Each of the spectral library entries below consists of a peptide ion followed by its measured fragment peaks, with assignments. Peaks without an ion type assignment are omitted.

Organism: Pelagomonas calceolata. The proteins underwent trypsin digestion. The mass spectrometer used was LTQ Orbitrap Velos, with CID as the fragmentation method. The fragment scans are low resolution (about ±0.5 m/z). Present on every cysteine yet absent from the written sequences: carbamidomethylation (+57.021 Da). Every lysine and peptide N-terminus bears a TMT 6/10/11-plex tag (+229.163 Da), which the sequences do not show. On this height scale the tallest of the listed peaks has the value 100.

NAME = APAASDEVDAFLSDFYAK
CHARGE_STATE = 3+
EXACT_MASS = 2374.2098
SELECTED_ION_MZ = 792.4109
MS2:
[652.67, 100.00] [b11^2]
[883.88, 82.93] [b15^2]
[709.15, 82.86] [b12^2]
[578.99, 68.73] [b10^2]
[447.32, 66.42] [y2]
[610.42, 47.56] [y3]
[376.26, 46.22] [y1]
[965.07, 40.93] [b16^2]
[959.59, 31.27] [y6]
[752.80, 28.16] [y11^2 or b13^2]
[872.56, 24.56] [y5]
[1156.63, 19.36] [b10]
[809.95, 15.77] [b14^2]
[1303.78, 13.30] [b11]
[960.62, 12.80] [y6 iso1]
[485.78, 12.51] [b8^2]
[448.30, 12.29] [y2 iso1]
[611.38, 12.22] [y3 iso1]
[970.59, 10.36] [b8]
[873.61, 9.29] [y5 iso1]
[1157.67, 8.40] [b10 iso1]
[377.18, 8.08] [y1 iso1]
[1072.74, 8.00] [y7]
[543.33, 7.86] [b9^2]
[871.54, 7.77] [b7]
[643.42, 6.97] [b11-H2O^2]
[1304.71, 6.68] [b11 iso1]
[301.12, 6.65] [b1]
[592.38, 6.42] [y3-H2O]
//
Estimated confidence: confident

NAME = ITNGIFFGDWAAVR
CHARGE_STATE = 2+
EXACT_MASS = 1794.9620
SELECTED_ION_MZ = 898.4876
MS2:
[602.35, 100.00] [y5]
[1194.69, 74.80] [b9]
[728.46, 32.64] [b5]
[1195.63, 31.47] [b9 iso1]
[1453.68, 27.20] [y13]
[1068.56, 23.52] [y9]
[615.38, 22.56] [b4]
[603.32, 20.13] [y5 iso1]
[858.59, 18.46] [b6-NH3]
[1454.77, 17.35] [y13 iso1]
[921.41, 15.94] [y8]
[1177.65, 14.94] [b9-NH3]
[700.44, 13.05] [a5]
[1238.72, 12.41] [y11]
[1022.74, 10.64] [b7]
[1069.46, 10.46] [y9 iso1]
[558.45, 9.64] [b3]
[444.39, 8.89] [b2]
//
Estimated confidence: confident

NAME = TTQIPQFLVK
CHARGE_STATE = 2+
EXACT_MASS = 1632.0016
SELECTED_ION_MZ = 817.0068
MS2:
[960.71, 100.00] [y6]
[560.38, 66.55] [b3]
[673.48, 59.52] [b4]
[961.70, 57.13] [y6 iso1]
[376.29, 24.50] [y1]
[645.48, 21.42] [a4]
[674.41, 20.59] [b4 iso1]
[561.37, 17.03] [b3 iso1]
[475.37, 11.96] [y2]
[1257.83, 9.73] [b9]
[588.49, 9.72] [y3]
[532.47, 9.45] [a3]
[1158.74, 8.99] [b8]
[1073.76, 8.64] [y7]
[735.59, 8.35] [y4]
[542.36, 7.92] [b3-H2O]
[331.17, 7.75] [b1]
[898.62, 6.52] [b6]
[1258.97, 6.32] [b9 iso1]
[1074.96, 5.75] [y7 iso1]
[377.44, 5.55] [y1 iso1]
[1045.65, 5.13] [b7]
[1302.92, 4.89] [y9]
[1304.04, 4.84] [y9 iso1]
[1159.79, 4.45] [b8 iso1]
[571.39, 4.17] [y3-NH3]
[589.50, 4.11] [y3 iso1]
[458.46, 3.84] [y2-NH3]
//
Estimated confidence: confident

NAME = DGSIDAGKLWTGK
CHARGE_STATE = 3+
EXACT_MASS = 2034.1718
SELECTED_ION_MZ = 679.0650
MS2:
[717.43, 100.00] [b5 or y9^2]
[602.11, 87.05] [b8^2]
[846.39, 39.84] [y12^2]
[534.42, 39.34] [y3]
[720.49, 39.11] [y4]
[751.82, 31.21] [b10^2]
[833.59, 24.80] [y5]
[433.31, 21.53] [y2]
[345.20, 16.71] [b1]
[721.52, 15.14] [y4 iso1]
[489.29, 14.78] [b3]
[845.62, 10.66] [b7]
[376.30, 10.32] [y1]
[817.61, 9.35] [y11^2]
[834.56, 8.48] [y5 iso1]
[596.14, 8.46] [y6^2]
[535.37, 8.22] [y3 iso1]
[574.35, 6.77] [a4]
[434.30, 5.31] [y2 iso1]
[773.96, 5.18] [y10^2]
[490.39, 4.90] [b3 iso1]
[461.25, 4.18] [a3]
//
Estimated confidence: confident

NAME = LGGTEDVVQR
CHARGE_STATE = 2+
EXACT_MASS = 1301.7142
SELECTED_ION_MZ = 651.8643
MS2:
[501.34, 100.00] [y4]
[802.48, 90.33] [b6]
[803.48, 40.60] [b6 iso1]
[960.55, 30.83] [y9]
[901.70, 26.37] [b7]
[502.34, 22.18] [y4 iso1]
[402.36, 19.37] [y3]
[1000.63, 19.20] [b8]
[961.52, 14.62] [y9 iso1]
[687.43, 14.20] [b5]
[343.47, 14.17] [b1]
[616.40, 13.67] [y5]
[1128.71, 13.59] [b9]
[902.59, 8.20] [b7 iso1]
[315.31, 8.03] [a1]
[286.14, 7.07] [y2-NH3]
[1001.65, 7.00] [b8 iso1]
[1129.67, 6.59] [b9 iso1]
[558.43, 5.83] [b4]
[484.40, 5.06] [y4-NH3]
[457.26, 5.03] [b3]
[400.33, 4.85] [b2]
[846.48, 4.45] [y7]
[403.43, 3.66] [y3 iso1]
[688.58, 3.08] [b5 iso1]
//
Estimated confidence: confident